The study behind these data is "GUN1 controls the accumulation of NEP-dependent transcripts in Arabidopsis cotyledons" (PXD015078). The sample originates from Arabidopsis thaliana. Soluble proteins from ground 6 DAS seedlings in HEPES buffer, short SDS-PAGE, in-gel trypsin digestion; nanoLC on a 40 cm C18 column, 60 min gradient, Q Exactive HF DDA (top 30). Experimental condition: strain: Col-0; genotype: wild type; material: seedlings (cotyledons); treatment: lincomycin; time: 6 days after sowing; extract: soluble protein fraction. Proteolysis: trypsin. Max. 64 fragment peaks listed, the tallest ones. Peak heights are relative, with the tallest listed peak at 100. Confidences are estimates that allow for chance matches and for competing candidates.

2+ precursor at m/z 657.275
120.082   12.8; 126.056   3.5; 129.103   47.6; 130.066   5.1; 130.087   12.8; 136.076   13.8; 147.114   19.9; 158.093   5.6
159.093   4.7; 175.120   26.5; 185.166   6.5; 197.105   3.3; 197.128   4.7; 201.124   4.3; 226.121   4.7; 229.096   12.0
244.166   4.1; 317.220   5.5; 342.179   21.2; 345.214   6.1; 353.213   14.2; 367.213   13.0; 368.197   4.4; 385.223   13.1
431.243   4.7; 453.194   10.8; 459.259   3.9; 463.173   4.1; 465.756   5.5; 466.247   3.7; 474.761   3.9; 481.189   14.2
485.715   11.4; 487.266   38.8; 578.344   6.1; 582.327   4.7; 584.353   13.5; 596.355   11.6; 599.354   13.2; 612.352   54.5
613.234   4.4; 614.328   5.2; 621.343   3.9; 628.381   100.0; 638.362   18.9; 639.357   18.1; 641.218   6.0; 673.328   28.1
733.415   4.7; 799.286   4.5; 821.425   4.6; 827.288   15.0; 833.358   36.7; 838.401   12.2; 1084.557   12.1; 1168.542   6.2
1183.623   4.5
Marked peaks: 487.266 = y4; 833.358 = y7; 673.328 = y6; 175.120 = y1; 827.288 = b7; 481.189 = b4; 485.715 = y8++; 453.194 = a4; 641.218 = b5; 158.093 = y1-NH3; 799.286 = a7; 463.173 = b4-H2O
Putative IDs:
* C(pyrocam)LSHC(cam)GEPSQR - leaning, 70%
Observed mass: 1312.535 Da